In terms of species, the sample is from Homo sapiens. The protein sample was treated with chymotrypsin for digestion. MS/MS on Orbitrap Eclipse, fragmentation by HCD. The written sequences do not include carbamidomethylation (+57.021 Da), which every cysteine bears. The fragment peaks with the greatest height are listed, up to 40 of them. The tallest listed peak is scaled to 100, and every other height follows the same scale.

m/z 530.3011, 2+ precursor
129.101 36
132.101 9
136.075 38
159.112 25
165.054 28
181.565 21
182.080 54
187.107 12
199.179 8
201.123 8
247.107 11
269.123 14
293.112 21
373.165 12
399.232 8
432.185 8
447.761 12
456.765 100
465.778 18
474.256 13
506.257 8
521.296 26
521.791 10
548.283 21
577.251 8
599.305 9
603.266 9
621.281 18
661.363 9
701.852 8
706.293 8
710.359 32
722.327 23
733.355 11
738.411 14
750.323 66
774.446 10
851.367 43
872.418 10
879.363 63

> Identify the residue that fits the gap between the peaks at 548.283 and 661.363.
The gap comes to 113.080. The residue that fits is leucine or isoleucine (L/I), residue mass 113.084.

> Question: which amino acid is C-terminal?
Phenylalanine, i.e. F.

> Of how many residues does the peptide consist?
Its length is 8 residues.

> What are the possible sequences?
* ERILPERF (confident)

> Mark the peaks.
b2-NH3 (269.123); b3 (399.232); b7++ (447.761); y7-H2O++ (456.765); y7++ (465.778); parent-H2O++ (521.296); parent-NH3++ (521.791); y4 (548.283); y5 (661.363); b6 (738.411); y6 (774.446)

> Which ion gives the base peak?
Peak m/z 456.765 -> y7-H2O++: the last 7 residues (RILPERF), charge 2+ after loss of water.

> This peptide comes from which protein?
Estradiol 17-beta-dehydrogenase 11 (HSD17B11, Q8NBQ5), residues 270 to 277.